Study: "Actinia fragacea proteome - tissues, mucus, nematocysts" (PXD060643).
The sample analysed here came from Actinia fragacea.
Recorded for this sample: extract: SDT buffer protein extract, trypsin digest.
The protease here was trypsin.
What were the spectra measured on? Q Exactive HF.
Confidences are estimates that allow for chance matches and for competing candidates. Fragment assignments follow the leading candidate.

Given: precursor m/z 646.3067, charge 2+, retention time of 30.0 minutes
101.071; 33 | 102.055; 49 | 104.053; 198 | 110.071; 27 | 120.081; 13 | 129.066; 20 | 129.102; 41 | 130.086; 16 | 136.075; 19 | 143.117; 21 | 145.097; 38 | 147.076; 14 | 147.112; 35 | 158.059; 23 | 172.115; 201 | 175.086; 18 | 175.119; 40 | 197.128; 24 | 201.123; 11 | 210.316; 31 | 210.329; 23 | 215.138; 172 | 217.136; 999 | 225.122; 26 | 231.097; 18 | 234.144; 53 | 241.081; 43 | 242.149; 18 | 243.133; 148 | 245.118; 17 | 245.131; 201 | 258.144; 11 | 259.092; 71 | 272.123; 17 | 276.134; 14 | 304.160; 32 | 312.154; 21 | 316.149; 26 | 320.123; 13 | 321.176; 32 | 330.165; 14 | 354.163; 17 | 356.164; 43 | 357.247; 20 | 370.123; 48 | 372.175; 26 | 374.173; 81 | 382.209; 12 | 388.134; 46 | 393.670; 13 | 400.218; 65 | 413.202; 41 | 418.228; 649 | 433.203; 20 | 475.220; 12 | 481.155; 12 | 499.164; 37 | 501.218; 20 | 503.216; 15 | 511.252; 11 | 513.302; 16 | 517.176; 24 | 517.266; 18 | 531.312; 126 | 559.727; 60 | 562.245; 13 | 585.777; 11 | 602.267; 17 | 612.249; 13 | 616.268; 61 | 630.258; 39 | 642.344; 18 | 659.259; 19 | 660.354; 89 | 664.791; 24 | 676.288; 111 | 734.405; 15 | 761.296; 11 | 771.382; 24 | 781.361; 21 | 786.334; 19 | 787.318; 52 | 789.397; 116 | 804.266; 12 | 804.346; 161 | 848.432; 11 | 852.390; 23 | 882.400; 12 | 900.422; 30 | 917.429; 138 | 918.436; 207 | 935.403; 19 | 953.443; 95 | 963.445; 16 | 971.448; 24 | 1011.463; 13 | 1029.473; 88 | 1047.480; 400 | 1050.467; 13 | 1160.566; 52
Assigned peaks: y1+ 147.112, y2+ 234.144, y3+ 321.176, y4+ 418.228, y5+ 531.312, y6+ 660.354, y7+ 789.397, y8+ 918.436, y9+ 1047.480, y10+ 1160.566, b2+ 245.131, b3+ 374.173, b4+ 503.216, b6+ 761.296, y1-H2O+ 129.102, y1-NH3+ 130.086, y4-H2O+ 400.218, y5-H2O+ 513.302, y6-H2O+ 642.344, y7-H2O+ 771.382, y8-H2O+ 900.422, y9-H2O+ 1029.473, b3-H2O+ 356.164, a2+ 217.136, a4+ 475.220, int(IE-CO) 215.138, int(IE-H2O) 225.122, int(EE-CO) 231.097, int(EE-H2O) 241.081, int(IE) 243.133, int(EE) 259.092, int(PSS) 272.123, int(IEE-H2O) 354.163, int(EEE-H2O) 370.123, int(IEE) 372.175, int(EEE) 388.134, int(IEEE) 501.218, int(EEEE) 517.176, immonium E 102.055, immonium M 104.053
Proposed peptides: {"MIEEEELPSSK": "99%"}
Modified residues: none; Molecular formula: C54H90N12O22S; Calculated monoisotopic mass: 1290.6013 Da; Mass error: -1.9 ppm; Bond coverage: 10 of 10; Source protein: Uncharacterized protein LOC116287130 isoform X1 (LOC116287130, A0A6P8HAV6); Residues: 527-537; Observed mass: 1290.599 Da